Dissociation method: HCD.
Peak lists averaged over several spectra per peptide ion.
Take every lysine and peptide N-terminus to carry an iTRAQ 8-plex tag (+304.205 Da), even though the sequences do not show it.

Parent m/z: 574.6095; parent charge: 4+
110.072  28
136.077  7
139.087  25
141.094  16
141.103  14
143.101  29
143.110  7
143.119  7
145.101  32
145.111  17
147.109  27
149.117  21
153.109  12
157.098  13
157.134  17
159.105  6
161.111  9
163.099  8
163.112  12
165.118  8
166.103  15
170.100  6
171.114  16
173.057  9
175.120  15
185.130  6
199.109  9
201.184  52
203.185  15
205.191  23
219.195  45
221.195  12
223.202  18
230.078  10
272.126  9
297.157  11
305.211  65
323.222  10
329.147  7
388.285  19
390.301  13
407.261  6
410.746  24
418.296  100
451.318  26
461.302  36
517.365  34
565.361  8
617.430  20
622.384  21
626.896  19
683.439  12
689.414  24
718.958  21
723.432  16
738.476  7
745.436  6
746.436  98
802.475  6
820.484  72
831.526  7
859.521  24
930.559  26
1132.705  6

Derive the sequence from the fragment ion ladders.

The precursor ion at m/z 574.6095 carries charge 4+, so its neutral mass is 2294.409 Da.

Take water plus a proton (19.018) as the start and read the y series from the C-terminus:
y1 451.318: +432.300 = K(+304.21)
y2 565.361: +114.043 = N
y3 622.384: +57.023 = G
y4 723.432: +101.048 = T
y5 820.484: +97.052 = P
MH+ minus the last y ion: 1474.93 = an unassigned stretch

b fragments, read from the N-terminus, starting with one proton (1.007):
b1 418.296: +417.289 = L/I with the terminal +304.21
b2 517.365: +99.069 = V
b4 689.414: +172.049 = a gap that could be D + G
b5 746.436: +57.022 = G
b6 859.521: +113.085 = L/I
b7 930.559: +71.038 = A

Given the precursor mass, the b ion at 930.559 and the y ion at 820.484 break bonds that are 545.38 apart: a gap that could be K(+304.21) + L/I

Result: LV{172.049}GLA{545.38}PTGNK, incomplete where a mass is shown. L = Leu or Ile.

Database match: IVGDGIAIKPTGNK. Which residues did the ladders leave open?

172.049 Da is GD, whose residues add up to 172.048.
545.38 Da is IK[iTRAQ8plex], whose residues add up to 545.384.
The peptide's calculated mass is 2294.409 Da.

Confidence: 99%
Annotated peaks:
* 143.12 = int. GI-CO
* 157.10 = int. VG
* 157.13 = int. IA-CO
* 171.11 = int. GI
* 173.06 = int. GD
* 185.13 = int. IA
* 199.11 = int. PT
* 230.08 = int. GDG
* 272.13 = int. VGD
* 305.21 = tag ion
* 329.15 = int. VGDG
* 390.30 = a1+
* 410.75 = y5++
* 418.30 = b1+
* 451.32 = y1+
* 517.37 = b2+
* 565.36 = y2+
* 617.43 = int. AIK
* 622.38 = y3+
* 626.90 = y6++
* 683.44 = y7++
* 689.41 = b4+
* 718.96 = y8++
* 723.43 = y4+
* 738.48 = b9++
* 746.44 = b5+
* 802.48 = y5-H2O+
* 820.48 = y5+
* 831.53 = a6+
* 859.52 = b6+
* 930.56 = b7+